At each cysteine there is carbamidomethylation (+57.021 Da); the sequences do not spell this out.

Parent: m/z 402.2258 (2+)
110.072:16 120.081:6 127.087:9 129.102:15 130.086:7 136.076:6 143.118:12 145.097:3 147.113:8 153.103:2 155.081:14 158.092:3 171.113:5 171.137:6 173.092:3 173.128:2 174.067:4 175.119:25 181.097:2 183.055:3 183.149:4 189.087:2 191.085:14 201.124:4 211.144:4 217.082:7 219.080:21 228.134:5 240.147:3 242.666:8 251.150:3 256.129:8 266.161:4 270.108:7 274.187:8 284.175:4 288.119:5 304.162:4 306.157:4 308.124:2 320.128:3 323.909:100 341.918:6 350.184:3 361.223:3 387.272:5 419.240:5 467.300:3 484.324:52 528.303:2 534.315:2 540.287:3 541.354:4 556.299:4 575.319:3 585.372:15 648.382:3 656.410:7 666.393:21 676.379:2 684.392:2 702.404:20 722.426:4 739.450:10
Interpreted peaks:
  484.324 y4
  175.119 y1
  219.080 b2
  585.372 y5
  155.081 b2-CH4SO
  191.085 a2
  242.666 y4^2
  256.129 b3-CH4SO
  274.187 y2
  656.410 y6
  387.272 y3
  158.092 y1-NH3
  467.300 y4-NH3
  320.128 b3
Rank 1: M(ox)ATPLVR [0.99]
Theoretical neutral mass: 802.4371 Da; Share of listed intensity explained: 33%; Bonds covered: 6 of 6; Precursor neutral mass: 802.437 Da; Cleavage: one end was not made by the enzyme; Residues the ladder does not order: none

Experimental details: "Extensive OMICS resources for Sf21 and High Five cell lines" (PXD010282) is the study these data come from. The study covers Spodoptera frugiperda and Trichoplusia ni. Sample details: strain: Sf21; material: cells; extract: tryptic peptides, high pH reversed-phase prefractionated; method: MaxQuant Andromeda peak list, HCD FTMS. The enzyme used for digestion was trypsin. These are deconvoluted peaks, so an ion of higher charge, the precursor included, can appear at its 1+ m/z.